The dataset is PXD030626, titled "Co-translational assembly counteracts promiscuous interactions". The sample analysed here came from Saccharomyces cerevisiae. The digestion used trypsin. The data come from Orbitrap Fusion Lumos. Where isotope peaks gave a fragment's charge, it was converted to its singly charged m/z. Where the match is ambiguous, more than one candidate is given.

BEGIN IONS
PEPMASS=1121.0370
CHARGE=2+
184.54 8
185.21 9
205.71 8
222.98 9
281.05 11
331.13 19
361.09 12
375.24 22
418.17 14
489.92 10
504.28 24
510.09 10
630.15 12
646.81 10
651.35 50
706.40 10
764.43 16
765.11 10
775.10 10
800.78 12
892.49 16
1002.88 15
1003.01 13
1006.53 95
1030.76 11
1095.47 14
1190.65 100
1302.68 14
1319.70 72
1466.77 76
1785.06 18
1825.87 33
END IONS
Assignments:
375.24: y(3) +TVR
504.28: y(4) +E
651.35: y(5) +F
764.43: y(6) +I
892.49: y(7) +Q
1006.53: y(8) +N
1190.65: y(10) +AI
1319.70: y(11) +E
1466.77: y(12) +F
1825.87: y(15) +DDE
1302.68: y(11)-NH3
331.13: int. SGAD
Rank 1: SLSGADDEFEAINQIFETVR
Probability correct: 0.99
Lower-ranked matches: nothing close
Theoretical neutral mass: 2240.0597 Da
Precursor error: -0.1 ppm
Share of listed intensity explained: 70%
Bond coverage: 10 of 19
Organism: Saccharomyces cerevisiae
Precursor neutral mass: 2240.059 Da